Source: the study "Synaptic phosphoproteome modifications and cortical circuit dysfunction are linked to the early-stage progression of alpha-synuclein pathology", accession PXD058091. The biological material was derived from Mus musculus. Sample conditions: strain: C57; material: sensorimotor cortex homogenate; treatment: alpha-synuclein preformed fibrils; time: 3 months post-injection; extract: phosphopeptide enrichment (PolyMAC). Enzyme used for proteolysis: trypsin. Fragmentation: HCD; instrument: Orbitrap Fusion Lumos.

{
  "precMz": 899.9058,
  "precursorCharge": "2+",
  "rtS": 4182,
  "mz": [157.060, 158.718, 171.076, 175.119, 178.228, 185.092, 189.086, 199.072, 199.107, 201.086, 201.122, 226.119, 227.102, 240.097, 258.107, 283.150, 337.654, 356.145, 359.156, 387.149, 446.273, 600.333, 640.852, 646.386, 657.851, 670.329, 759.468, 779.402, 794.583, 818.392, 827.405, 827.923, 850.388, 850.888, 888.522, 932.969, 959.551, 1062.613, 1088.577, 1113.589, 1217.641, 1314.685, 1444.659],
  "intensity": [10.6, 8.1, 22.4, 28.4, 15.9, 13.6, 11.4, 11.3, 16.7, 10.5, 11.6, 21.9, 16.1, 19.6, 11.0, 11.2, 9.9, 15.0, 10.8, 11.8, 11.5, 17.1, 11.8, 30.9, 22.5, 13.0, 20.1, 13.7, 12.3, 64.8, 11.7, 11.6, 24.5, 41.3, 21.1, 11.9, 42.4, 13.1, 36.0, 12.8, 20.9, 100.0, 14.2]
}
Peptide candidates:
  STS[+79.9663]EPEEAELSLSLAR 70%
  S[+79.9663]TSEPEEAELSLSLAR 20%
  ST[+79.9663]SEPEEAELSLSLAR 10%
Source protein: LysM and putative peptidoglycan-binding domain-containing protein 2 (Lysmd2, Q9D7V2)
Location: 31-46
Organism: Mus musculus
Matched peaks (best match): b2-18 at 171.076; y1 at 175.119; b2 at 189.086; internal EP-28 at 199.107; internal EA at 201.086; internal LS at 201.122; internal EP at 227.102; b3-98 at 258.107; internal EPE at 356.145; b4-98 at 387.149; y4 at 446.273; y6 at 646.386; y12^2 at 657.851; y7 at 759.468; y8 at 888.522; y9 at 959.551; y10 at 1088.577; y11 at 1217.641; y12 at 1314.685